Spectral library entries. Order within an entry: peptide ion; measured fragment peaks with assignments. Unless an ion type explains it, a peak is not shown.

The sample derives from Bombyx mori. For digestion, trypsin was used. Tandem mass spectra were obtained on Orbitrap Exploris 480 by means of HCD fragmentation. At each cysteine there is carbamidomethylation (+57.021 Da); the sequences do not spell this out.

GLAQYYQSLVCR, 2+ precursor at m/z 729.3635
peak 157.133 / 6 int. LA-CO
peak 171.113 / 56 b2
peak 175.119 / 33 y1
peak 185.129 / 6 int. LA
peak 200.103 / 36 int. AQ
peak 201.125 / 10 int. SL
peak 242.150 / 30 b3
peak 264.134 / 6 int. QY-CO
peak 292.129 / 9 int. QY
peak 311.174 / 20 int. QSL-H2O
peak 318.124 / 6 y2-NH3
peak 329.181 / 11 int. QSL
peak 335.148 / 15 y2
peak 363.167 / 6 int. AQY
peak 370.208 / 5 b4
peak 434.218 / 16 y3
peak 547.305 / 12 y4
peak 599.788 / 9 y9-H2O 2+
peak 634.335 / 40 y5
peak 745.373 / 9 y6-NH3
peak 762.395 / 42 y6
peak 925.458 / 86 y7
peak 1088.532 / 100 y8
peak 1199.561 / 9 y9-NH3
peak 1216.577 / 20 y9
peak 1287.606 / 10 y10
Probability correct: 0.99

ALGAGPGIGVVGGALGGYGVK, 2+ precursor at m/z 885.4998
peak 155.082 / 14 int. GP
peak 157.134 / 14 a2
peak 185.129 / 10 b2
peak 186.088 / 4 int. GAG
peak 212.103 / 10 int. GPG
peak 242.150 / 27 b3
peak 268.166 / 11 int. PGI
peak 283.141 / 6 int. GAGP
peak 285.192 / 7 y3-H2O
peak 299.171 / 4 int. LGAG
peak 303.203 / 10 y3
peak 313.188 / 4 b4
peak 325.188 / 16 int. GPGI
peak 342.215 / 10 a5
peak 370.206 / 6 b5
peak 424.257 / 11 int. PGIGV
peak 466.266 / 9 y4
peak 467.263 / 5 b6
peak 496.288 / 6 a7
peak 506.272 / 12 b7-H2O
peak 523.289 / 10 y5
peak 524.283 / 13 b7
peak 580.310 / 25 y6
peak 609.371 / 11 a8
peak 619.359 / 11 b8-H2O
peak 637.370 / 10 b8
peak 676.380 / 4 b9-H2O
peak 693.395 / 13 y7
peak 700.899 / 21 y16 2+
peak 729.409 / 6 y17 2+
peak 764.433 / 6 y8
peak 775.452 / 4 b10-H2O
peak 793.461 / 4 b10
peak 821.455 / 15 y9
peak 876.496 / 6 prec-H2O 2+
peak 878.475 / 63 y10
peak 977.543 / 56 y11
peak 1076.612 / 14 y12
peak 1133.633 / 100 y13
peak 1246.719 / 10 y14
peak 1303.743 / 9 y15
peak 1400.794 / 19 y16
peak 1457.816 / 12 y17
Probability correct: 0.99

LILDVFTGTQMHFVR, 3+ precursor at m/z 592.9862
peak 159.077 / 2 int. TG
peak 175.119 / 14 y1
peak 187.108 / 15 int. DV-CO
peak 199.181 / 100 a2
peak 201.123 / 6 int. LD-CO
peak 215.103 / 9 int. DV
peak 219.149 / 7 int. VF-CO
peak 221.129 / 7 int. FT-CO
peak 227.176 / 35 b2
peak 229.118 / 24 int. LD
peak 231.112 / 3 int. FT-H2O
peak 247.145 / 5 int. VF
peak 249.124 / 6 int. FT
peak 274.188 / 7 y2
peak 328.187 / 16 int. LDV
peak 340.262 / 2 b3
peak 342.204 / 7 int. ILD
peak 362.172 / 3 int. DVF
peak 421.257 / 13 y3
peak 441.272 / 2 int. ILDV
peak 459.734 / 5 y7 2+
peak 488.247 / 6 y8 2+
peak 529.767 / 2 y9-H2O 2+
peak 538.771 / 12 y9 2+
peak 558.316 / 18 y4
peak 603.295 / 2 y10-H2O 2+
peak 612.307 / 7 y10 2+
peak 661.843 / 2 y11 2+
peak 689.355 / 16 y5
peak 817.416 / 13 y6
peak 918.464 / 12 y7
peak 957.473 / 3 y8-H2O
peak 975.483 / 42 y8
peak 1058.521 / 4 y9-H2O
peak 1076.534 / 36 y9
peak 1206.583 / 3 y10-NH3
peak 1223.602 / 20 y10
peak 1322.668 / 2 y11
Probability correct: 0.99

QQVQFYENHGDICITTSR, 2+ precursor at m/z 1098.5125
peak 175.120 / 15 y1
peak 228.135 / 26 int. QV
peak 239.114 / 23 b2-H2O
peak 240.097 / 38 b2-NH3
peak 257.125 / 49 b2
peak 338.183 / 17 b3-H2O
peak 339.166 / 35 b3-NH3
peak 356.193 / 27 b3
peak 363.199 / 14 y3
peak 464.247 / 28 y4
peak 466.242 / 16 b4-H2O
peak 467.227 / 28 b4-NH3
peak 614.297 / 25 b5-NH3
peak 737.362 / 26 y6
peak 850.447 / 42 y7
peak 912.410 / 16 y15-NH3 2+
peak 965.477 / 12 y8
peak 970.455 / 14 y16 2+
peak 1022.495 / 59 y9
peak 1090.006 / 100 prec-NH3 2+
peak 1159.552 / 41 y10
peak 1273.596 / 37 y11
peak 1402.642 / 36 y12
peak 1565.702 / 41 y13
peak 1712.783 / 32 y14
peak 1840.835 / 19 y15
Probability correct: 0.99